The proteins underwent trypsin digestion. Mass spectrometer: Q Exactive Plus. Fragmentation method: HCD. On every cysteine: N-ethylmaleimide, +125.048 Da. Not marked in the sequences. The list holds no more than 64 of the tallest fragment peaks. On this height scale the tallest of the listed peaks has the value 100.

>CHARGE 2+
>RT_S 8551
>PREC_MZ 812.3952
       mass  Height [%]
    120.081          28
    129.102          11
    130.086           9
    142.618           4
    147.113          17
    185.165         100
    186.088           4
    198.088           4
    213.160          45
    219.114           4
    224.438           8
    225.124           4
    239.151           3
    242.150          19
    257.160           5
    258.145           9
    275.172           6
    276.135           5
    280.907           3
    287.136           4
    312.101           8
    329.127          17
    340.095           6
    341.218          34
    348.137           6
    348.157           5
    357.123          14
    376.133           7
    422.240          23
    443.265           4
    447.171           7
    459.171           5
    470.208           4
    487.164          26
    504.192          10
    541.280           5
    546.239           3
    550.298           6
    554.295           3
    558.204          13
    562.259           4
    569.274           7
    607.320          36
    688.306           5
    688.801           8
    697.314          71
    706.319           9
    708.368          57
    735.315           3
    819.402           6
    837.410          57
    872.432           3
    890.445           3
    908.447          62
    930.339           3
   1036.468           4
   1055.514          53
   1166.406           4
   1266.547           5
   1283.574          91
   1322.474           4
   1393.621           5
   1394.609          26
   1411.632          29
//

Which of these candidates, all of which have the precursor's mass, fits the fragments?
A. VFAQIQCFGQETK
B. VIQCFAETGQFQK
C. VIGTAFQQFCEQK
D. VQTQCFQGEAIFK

B
Count of matched b and y ions: 1 for A, 15 for B, 5 for C and 1 for D.

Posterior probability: 99%
Matched peaks: a2 = 185.165, y10 = 1283.574, y11-H2O 2+ = 697.314, y8 = 908.447, y6 = 708.368, y7 = 837.410, y9 = 1055.514, b2 = 213.160, y5 = 607.320, b3 = 341.218, y11 = 1411.632, imm F = 120.081, y11-NH3 = 1394.609, y3 = 422.240, int IQ = 242.150, int QC-CO = 329.127, y1 = 147.113, int QC = 357.123, y1-H2O = 129.102, int QCF = 504.192, y1-NH3 = 130.086, y2-NH3 = 258.145, y11 2+ = 706.319, int CFA = 447.171, b4 = 569.274, int CF = 376.133, int CF-CO = 348.137, y4 = 550.298, y2 = 275.172, y7-H2O = 819.402, int QF = 276.135, y10-NH3 = 1266.547, y2-H2O = 257.160, int FAE = 348.157, a4 = 541.280, y11-H2O = 1393.621, int IQC = 470.208, int TGQ = 287.136, int FA = 219.114, int GQ = 186.088, y8-H2O = 890.445